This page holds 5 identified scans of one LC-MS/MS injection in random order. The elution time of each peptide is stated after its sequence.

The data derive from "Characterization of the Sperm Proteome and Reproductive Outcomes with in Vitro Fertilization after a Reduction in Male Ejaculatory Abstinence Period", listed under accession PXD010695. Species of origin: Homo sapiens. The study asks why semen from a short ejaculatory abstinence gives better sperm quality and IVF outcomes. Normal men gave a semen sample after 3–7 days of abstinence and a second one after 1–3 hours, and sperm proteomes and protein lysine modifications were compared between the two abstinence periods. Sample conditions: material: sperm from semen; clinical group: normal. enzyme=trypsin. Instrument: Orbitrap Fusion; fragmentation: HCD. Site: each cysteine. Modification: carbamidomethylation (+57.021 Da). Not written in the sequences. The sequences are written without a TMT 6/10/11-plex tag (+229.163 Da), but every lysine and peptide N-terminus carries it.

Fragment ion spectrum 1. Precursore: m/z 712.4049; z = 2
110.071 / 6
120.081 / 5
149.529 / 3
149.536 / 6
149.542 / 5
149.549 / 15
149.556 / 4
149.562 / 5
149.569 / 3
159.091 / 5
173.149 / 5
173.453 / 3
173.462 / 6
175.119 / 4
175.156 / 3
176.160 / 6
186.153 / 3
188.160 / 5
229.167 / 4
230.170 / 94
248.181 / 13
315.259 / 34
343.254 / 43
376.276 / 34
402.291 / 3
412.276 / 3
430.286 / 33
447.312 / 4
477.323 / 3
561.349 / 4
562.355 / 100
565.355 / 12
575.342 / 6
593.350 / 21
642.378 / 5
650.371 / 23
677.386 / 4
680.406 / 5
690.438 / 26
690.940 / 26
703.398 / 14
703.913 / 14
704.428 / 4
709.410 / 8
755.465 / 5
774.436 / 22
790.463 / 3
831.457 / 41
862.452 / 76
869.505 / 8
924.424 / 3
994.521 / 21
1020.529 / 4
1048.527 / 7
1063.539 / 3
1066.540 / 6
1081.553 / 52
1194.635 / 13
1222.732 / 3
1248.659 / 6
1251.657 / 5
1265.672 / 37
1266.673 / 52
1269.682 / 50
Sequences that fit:
* ISYGPDWK (prob. 99%)
What each peak is: immonium W at 159.091; cleaved tag at 230.170; a1 at 315.259; b1 at 343.254; y1 at 376.276; a2 at 402.291; b2-H2O at 412.276; b2 at 430.286; y2 at 562.355; a3 at 565.355; b3-H2O at 575.342; b3 at 593.350; b4 at 650.371; y3 at 677.386; precursor-H2O^2+ at 703.398; y4 at 774.436; y5 at 831.457; b6 at 862.452; y6 at 994.521; a7 at 1020.529; b7 at 1048.527; y7-H2O at 1063.539; y7 at 1081.553
Elution time: 25.3 minutes

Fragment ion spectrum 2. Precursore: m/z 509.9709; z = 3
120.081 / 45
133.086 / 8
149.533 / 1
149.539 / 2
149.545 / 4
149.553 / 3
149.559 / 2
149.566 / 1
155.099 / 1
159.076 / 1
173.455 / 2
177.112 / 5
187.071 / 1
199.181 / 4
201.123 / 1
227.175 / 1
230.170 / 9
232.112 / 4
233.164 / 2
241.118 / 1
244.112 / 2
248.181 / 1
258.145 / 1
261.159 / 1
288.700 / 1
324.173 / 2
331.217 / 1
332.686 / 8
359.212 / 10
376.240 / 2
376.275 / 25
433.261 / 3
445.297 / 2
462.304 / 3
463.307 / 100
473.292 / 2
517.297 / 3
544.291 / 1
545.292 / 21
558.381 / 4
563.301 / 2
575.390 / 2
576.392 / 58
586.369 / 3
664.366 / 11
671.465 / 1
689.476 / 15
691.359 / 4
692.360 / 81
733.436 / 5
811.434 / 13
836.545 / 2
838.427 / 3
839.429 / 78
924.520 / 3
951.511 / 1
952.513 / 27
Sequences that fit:
* EWFFLLSK (prob. 95%)
What each peak is: immonium F at 120.081; int(LL-CO) at 199.181; int(LS) at 201.123; int(LL) at 227.175; cleaved tag at 230.170; int(FL-CO) at 233.164; int(FL) at 261.159; y3^2+ at 288.700; a1 at 331.217; b1 at 359.212; y1 at 376.275; y2-H2O at 445.297; y2 at 463.307; a2 at 517.297; b2 at 545.292; y3-H2O at 558.381; y3 at 576.392; a3 at 664.366; y4-H2O at 671.465; y4 at 689.476; b3 at 692.360; a4 at 811.434; y5 at 836.545; b4 at 839.429; a5 at 924.520; b5 at 952.513
Elution time: 36.3 minutes

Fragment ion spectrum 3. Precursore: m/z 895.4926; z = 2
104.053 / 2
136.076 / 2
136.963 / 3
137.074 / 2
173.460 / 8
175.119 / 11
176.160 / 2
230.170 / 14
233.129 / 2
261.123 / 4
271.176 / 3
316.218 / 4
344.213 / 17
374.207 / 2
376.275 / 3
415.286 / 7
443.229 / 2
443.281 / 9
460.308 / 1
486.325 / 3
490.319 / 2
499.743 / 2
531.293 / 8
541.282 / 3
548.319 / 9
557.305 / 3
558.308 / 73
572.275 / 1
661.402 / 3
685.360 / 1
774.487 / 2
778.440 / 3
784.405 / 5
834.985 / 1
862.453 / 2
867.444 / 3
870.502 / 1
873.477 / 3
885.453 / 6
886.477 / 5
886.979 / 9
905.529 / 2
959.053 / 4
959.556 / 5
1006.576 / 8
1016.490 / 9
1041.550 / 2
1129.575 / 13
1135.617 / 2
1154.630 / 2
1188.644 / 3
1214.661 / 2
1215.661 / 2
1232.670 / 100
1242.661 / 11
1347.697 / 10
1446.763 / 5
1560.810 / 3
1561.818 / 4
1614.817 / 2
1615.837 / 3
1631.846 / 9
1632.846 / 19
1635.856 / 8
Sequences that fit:
* NVDPETMLLPYLR (prob. 99%)
What each peak is: immonium M at 104.053; immonium Y at 136.076; y1 at 175.119; cleaved tag at 230.170; int(PY-CO) at 233.129; int(PY) at 261.123; y2-NH3 at 271.176; a1 at 316.218; b1 at 344.213; int(LPY) at 374.207; a2 at 415.286; b2 at 443.281; y4-NH3 at 531.293; b3-NH3 at 541.282; y4 at 548.319; b3 at 558.308; int(PETML) at 572.275; y5 at 661.402; int(PETMLL) at 685.360; y6 at 774.487; b5 at 784.405; b6-H2O at 867.444; b6 at 885.453; precursor-H2O^2+ at 886.477; precursor-NH3^2+ at 886.979; y7 at 905.529; y8 at 1006.576; b7 at 1016.490; b8 at 1129.575; y9 at 1135.617; y10-H2O at 1214.661; y10-H2O iso1 at 1215.661; y10 at 1232.670; b9 at 1242.661; y11 at 1347.697; y12 at 1446.763
Elution time: 34.5 minutes

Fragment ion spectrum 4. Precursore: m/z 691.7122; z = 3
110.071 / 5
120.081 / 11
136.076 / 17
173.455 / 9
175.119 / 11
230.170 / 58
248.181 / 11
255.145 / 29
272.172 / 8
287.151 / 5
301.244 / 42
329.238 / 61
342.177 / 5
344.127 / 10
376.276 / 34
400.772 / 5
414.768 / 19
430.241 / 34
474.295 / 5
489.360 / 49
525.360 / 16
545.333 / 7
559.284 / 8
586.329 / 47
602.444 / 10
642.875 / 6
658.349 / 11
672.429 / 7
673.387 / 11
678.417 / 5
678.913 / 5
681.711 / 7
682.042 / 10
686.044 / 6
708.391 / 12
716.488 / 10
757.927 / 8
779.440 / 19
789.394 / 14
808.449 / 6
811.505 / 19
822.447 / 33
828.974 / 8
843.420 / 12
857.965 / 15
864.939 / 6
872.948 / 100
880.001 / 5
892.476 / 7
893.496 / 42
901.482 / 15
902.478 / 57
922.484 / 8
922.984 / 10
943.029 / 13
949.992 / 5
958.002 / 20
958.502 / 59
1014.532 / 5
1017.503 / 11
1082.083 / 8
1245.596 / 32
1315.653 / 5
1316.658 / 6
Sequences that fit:
* VPVFRPMDLMVEASPR (prob. 99%)
What each peak is: immonium F at 120.081; y1 at 175.119; cleaved tag at 230.170; y2-NH3 at 255.145; y2 at 272.172; a1 at 301.244; b1 at 329.238; y3-NH3 at 342.177; int(PMD) at 344.127; b5^2+ at 414.768; y4 at 430.241; b3 at 525.360; y5 at 559.284; b8^2+ at 586.329; b9^2+ at 642.875; y6 at 658.349; b4 at 672.429; b10^2+ at 708.391; b11^2+ at 757.927; y7 at 789.394; b5-NH3 at 811.505; b12^2+ at 822.447; b13^2+ at 857.965; y15^2+ at 872.948; b14-H2O^2+ at 892.476; b14^2+ at 901.482; y8 at 902.478; y9 at 1017.503; y11 at 1245.596
Elution time: 31.7 minutes

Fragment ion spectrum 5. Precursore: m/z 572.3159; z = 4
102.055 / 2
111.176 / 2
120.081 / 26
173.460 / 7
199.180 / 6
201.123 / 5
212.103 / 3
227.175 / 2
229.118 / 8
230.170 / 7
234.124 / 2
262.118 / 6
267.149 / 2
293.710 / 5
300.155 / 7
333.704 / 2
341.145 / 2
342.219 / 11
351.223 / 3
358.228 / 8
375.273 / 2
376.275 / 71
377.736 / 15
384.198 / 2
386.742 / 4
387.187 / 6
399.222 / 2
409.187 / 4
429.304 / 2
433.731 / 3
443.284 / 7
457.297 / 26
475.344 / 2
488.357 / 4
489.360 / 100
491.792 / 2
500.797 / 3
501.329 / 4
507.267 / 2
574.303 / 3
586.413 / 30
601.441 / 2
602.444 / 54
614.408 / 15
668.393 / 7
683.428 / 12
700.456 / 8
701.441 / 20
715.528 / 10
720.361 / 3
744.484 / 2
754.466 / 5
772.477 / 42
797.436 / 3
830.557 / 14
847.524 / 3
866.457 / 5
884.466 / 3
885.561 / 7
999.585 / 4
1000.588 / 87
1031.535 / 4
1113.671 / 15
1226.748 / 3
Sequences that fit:
* QVPNESFFNFFNPLK (prob. 99%)
What each peak is: immonium E at 102.055; immonium F at 120.081; int(PN) at 212.103; cleaved tag at 230.170; int(FN-CO) at 234.124; int(FN) at 262.118; y3^2+ at 293.710; int(PNE) at 341.145; y4-NH3^2+ at 342.219; b1 at 358.228; y1 at 376.275; int(FFN) at 409.187; a2 at 429.304; b2 at 457.297; y2 at 489.360; y3 at 586.413; b4 at 668.393; y4-NH3 at 683.428; y4 at 700.456; b5 at 797.436; y5 at 847.524; b6-H2O at 866.457; b6 at 884.466; b7 at 1031.535
Another precursor seems to contribute: LGTLSALDILIK, 3+, precursor 572.37. Ions: y3 at 602.444; b4 at 614.408; b5 at 701.441; y4 at 715.528; b6 at 772.477; y5 at 830.557; b7 at 885.561; b8 at 1000.588; b9 at 1113.671; b10 at 1226.748
Elution time: 36.3 minutes